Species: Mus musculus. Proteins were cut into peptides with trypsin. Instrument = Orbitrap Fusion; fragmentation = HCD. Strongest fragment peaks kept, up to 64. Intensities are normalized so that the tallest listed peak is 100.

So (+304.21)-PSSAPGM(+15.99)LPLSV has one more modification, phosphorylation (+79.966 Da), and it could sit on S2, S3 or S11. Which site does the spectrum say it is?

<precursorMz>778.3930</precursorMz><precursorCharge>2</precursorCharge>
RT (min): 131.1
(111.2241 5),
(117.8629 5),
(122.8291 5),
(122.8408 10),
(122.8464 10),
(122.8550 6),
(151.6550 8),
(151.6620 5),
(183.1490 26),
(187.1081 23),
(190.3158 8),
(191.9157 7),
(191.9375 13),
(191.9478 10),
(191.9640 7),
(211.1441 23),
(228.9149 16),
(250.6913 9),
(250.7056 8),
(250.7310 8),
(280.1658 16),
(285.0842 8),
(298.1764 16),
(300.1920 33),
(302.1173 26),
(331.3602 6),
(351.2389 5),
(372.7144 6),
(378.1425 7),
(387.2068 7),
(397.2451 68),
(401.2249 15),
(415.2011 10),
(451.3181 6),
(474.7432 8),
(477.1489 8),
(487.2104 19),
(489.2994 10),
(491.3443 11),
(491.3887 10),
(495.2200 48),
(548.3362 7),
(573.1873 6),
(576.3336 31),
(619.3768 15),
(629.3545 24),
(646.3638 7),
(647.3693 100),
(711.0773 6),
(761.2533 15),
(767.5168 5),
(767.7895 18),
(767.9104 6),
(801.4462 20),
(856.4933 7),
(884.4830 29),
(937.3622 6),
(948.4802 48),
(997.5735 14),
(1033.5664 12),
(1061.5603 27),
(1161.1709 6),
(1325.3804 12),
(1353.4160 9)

y4 at 495.2200, b4 at 647.3693 and b7 at 948.4802: consistent with S11, not with S3. The evidence from y4 at 495.2200, b4 at 647.3693 and b7 at 948.4802 fits S11 and not S2. Site assignment: S11 ((+304.21)-PSSAPGM(+15.99)LPLS(+79.97)V).

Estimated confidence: high
Ions assigned: 183.1490 [int(LP-CO)] | 187.1081 [y2-H3PO4] | 211.1441 [int(LP)] | 285.0842 [y2] | 300.1920 [y3-H3PO4] | 302.1173 [int(PGM(+15.99))] | 378.1425 [int(PLS(+79.97))] | 397.2451 [y4-H3PO4] | 415.2011 [int(PGM(+15.99)L)] | 489.2994 [b2] | 495.2200 [y4] | 548.3362 [a3] | 576.3336 [b3] | 619.3768 [a4] | 629.3545 [b4-H2O] | 647.3693 [b4] | 801.4462 [b6] | 884.4830 [b7-CH4SO] | 948.4802 [b7] | 1033.5664 [a8] | 1061.5603 [b8]